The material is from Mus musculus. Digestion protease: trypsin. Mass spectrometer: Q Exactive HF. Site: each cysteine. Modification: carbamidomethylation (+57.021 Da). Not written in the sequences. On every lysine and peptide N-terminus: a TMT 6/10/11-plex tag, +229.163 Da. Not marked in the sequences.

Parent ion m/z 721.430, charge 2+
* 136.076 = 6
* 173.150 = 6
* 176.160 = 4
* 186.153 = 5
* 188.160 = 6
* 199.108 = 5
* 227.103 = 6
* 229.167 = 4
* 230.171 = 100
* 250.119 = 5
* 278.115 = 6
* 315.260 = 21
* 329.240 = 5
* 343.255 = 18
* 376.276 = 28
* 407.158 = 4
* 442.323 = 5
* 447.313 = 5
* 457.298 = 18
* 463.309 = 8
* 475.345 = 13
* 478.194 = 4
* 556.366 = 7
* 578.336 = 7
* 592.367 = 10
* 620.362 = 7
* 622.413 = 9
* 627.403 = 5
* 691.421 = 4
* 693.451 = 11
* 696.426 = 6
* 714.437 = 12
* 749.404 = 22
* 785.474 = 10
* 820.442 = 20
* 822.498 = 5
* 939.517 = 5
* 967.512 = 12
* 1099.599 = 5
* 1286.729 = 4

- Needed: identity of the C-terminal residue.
  K, that is, lysine.

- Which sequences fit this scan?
  INYEAFVK (99%)

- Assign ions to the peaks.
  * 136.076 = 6 [imm Y]
* 173.150 = 6 [?]
* 176.160 = 4 [?]
* 186.153 = 5 [?]
* 188.160 = 6 [?]
* 199.108 = 5 [?]
* 227.103 = 6 [?]
* 229.167 = 4 [?]
* 230.171 = 100 [tag ion]
* 250.119 = 5 [internal NY-28]
* 278.115 = 6 [internal NY]
* 315.260 = 21 [a1]
* 329.240 = 5 [?]
* 343.255 = 18 [b1]
* 376.276 = 28 [y1]
* 407.158 = 4 [internal NYE]
* 442.323 = 5 [?]
* 447.313 = 5 [?]
* 457.298 = 18 [b2]
* 463.309 = 8 [?]
* 475.345 = 13 [y2]
* 478.194 = 4 [internal NYEA]
* 556.366 = 7 [?]
* 578.336 = 7 [?]
* 592.367 = 10 [a3]
* 620.362 = 7 [b3]
* 622.413 = 9 [y3]
* 627.403 = 5 [?]
* 691.421 = 4 [?]
* 693.451 = 11 [y4]
* 696.426 = 6 [?]
* 714.437 = 12 [?]
* 749.404 = 22 [b4]
* 785.474 = 10 [?]
* 820.442 = 20 [b5]
* 822.498 = 5 [y5]
* 939.517 = 5 [a6]
* 967.512 = 12 [b6]
* 1099.599 = 5 [y7]
* 1286.729 = 4 [?]

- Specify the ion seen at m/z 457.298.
  The peak at m/z 457.298 belongs to b2, i.e. the first 2 residues (IN), charge 1+.

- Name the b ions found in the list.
  b1, b2, b3, b4, b5 and b6.